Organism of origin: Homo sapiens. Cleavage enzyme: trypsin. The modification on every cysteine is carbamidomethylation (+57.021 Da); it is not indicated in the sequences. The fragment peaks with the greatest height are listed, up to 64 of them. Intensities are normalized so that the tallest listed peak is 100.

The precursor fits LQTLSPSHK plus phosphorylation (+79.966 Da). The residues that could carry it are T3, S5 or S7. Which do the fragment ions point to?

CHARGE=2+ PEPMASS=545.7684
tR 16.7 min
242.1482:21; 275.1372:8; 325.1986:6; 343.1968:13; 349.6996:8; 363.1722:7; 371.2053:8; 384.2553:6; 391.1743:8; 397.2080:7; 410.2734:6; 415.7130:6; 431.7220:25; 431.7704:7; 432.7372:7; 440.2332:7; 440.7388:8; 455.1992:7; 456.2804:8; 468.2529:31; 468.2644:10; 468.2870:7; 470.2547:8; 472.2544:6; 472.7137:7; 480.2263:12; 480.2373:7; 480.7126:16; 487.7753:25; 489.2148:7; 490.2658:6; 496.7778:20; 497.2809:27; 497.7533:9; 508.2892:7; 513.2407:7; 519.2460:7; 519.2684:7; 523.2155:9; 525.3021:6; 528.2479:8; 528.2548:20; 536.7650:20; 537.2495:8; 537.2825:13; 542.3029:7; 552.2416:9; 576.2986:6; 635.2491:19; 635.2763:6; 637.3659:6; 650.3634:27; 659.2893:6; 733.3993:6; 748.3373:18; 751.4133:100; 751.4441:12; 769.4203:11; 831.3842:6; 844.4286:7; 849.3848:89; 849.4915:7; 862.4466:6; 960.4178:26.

The signal assigned to b3+ at 343.1968, y5+ at 635.2491 and y6+ at 748.3373 is compatible with S5 and not with T3. With the modification on S5 there is a fit to y3+ at 371.2053 and y4+ at 468.2529; with it on S7 there is not. The modification lies on S5, hence LQTLS(+79.97)PSHK.

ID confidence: confident, 98%
Fragment assignments: y3+ at 371.2053, y4+ at 468.2529, y5+ at 635.2491, y6+ at 748.3373, y7+ at 849.3848, b2+ at 242.1482, b3+ at 343.1968, b4+ at 456.2804, b8++ at 472.7137, y6-H3PO4+ at 650.3634, y7-H3PO4+ at 751.4133, y8-NH3+ at 960.4178, y8-H3PO4++ at 440.2332, y8-NH3++ at 480.7126, b5-H3PO4+ at 525.3021, parent-H3PO4++ at 496.7778, parent-H2O++ at 536.7650, parent-NH3++ at 537.2495, y8-H3PO4++ isotope at 440.7388